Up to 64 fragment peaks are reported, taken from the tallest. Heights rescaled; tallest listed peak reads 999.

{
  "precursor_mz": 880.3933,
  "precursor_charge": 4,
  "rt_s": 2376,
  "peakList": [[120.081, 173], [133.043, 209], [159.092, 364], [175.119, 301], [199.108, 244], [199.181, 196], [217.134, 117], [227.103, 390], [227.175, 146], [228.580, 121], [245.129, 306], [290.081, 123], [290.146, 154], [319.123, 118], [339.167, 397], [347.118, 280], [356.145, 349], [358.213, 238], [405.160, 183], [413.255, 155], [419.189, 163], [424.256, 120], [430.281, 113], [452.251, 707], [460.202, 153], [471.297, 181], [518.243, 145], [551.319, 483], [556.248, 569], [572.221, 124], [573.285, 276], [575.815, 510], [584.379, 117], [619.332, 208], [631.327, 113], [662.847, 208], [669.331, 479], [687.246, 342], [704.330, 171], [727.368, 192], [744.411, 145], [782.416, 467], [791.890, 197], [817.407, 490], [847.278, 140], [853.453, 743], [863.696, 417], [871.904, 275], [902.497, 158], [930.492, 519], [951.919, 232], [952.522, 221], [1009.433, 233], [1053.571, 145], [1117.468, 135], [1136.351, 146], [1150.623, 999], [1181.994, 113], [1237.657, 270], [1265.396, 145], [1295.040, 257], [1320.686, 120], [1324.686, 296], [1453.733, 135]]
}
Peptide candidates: {"IIWC(+57.02)PFIPEESEDC(+57.02)C(+57.02)EESSPTVALLHEDR": 0.99}
Modified residues: carbamidomethylation on C4, carbamidomethylation on C14 and carbamidomethylation on C15 | Chemical formula: C151H228N38O53S3 | Calculated mass: 3517.5476 Da | Precursor error: -1.0 ppm | Share of listed intensity explained: 81% | Bond coverage: 24 of 28 | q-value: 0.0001 | Protein: Enhancer of mRNA-decapping protein 4 (EDC4, Q6P2E9) | Organism: Homo sapiens | Order not fixed by the main ion series: P5-F6, P8-E9, S11-E12
What each peak is: y1 175.12, y2 290.15, y3 419.19, y4 556.25, y5 669.33, y6 782.42, y7 853.45, y8 952.52, y9 1053.57, y10 1150.62, y10++ 575.82, y11 1237.66, y11++ 619.33, y12 1324.69, y12++ 662.85, y13 1453.73, y13++ 727.37, y14++ 791.89, y15++ 871.90, y16++ 951.92, y17++ 1009.43, y19++ 1117.47, y20++ 1181.99, y22++ 1295.04, y22+++ 863.70, b2 227.18, b3 413.26, b4 573.29, b6 817.41, b7 930.49, a2 199.18, a7 902.50, internal PT 199.11, internal PF-CO 217.13, internal PE 227.10, internal PF 245.13, internal C(+57.02)E 290.08, internal WC(+57.02)-CO 319.12, internal WC(+57.02) 347.12, internal PEE 356.15, internal PFI 358.21, internal C(+57.02)PF 405.16, internal IWC(+57.02) 460.20, internal C(+57.02)PFI 518.24, internal PEESE 572.22, internal PEESED 687.25, immonium F 120.08, immonium C(cam) 133.04, immonium W 159.09

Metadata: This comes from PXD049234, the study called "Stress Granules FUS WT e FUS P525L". Species of origin: Homo sapiens. The digestion used trypsin. Instrument: Orbitrap Exploris 480, HCD.